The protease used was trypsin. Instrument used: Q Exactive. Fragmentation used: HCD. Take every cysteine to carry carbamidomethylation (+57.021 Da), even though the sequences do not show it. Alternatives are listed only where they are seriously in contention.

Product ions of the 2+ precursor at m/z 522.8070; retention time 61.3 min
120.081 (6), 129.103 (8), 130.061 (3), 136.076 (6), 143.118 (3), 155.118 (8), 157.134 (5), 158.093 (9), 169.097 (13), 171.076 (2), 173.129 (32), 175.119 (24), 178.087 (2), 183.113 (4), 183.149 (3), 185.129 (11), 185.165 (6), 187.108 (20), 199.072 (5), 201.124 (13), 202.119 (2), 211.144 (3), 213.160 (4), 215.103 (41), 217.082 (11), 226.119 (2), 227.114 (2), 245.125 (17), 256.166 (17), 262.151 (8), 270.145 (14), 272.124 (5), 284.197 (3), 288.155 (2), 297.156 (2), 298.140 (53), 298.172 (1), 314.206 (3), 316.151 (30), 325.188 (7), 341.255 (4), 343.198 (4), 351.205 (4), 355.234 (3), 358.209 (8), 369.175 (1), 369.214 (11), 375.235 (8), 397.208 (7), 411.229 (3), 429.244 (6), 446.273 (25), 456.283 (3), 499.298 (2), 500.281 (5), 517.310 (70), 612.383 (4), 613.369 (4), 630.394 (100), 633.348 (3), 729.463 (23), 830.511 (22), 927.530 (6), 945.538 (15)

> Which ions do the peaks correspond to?
  175.119 y1
  262.151 y2
  375.235 y3
  446.273 y4
  517.310 y5
  630.394 y6
  729.463 y7
  830.511 y8
  945.538 y9
  215.103 b2
  316.151 b3
  158.093 y1-NH3
  245.125 y2-NH3
  358.209 y3-NH3
  429.244 y4-NH3
  499.298 y5-H2O
  500.281 y5-NH3
  612.383 y6-H2O
  613.369 y6-NH3
  927.530 y9-H2O
  298.140 b3-H2O
  397.208 b4-H2O
  187.108 a2
  288.155 a3
  157.134 int. IA-CO
  173.129 int. TV-CO
  183.113 int. TV-H2O
  185.129 int. IA
  185.165 int. VI-CO
  199.072 int. DT-H2O
  201.124 int. TV
  213.160 int. VI
  217.082 int. DT
  256.166 int. IAA
  284.197 int. VIA
  314.206 int. TVI
  343.198 int. AALS
  355.234 int. VIAA

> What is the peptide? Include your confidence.
VDTVIAALSR, confident, 99%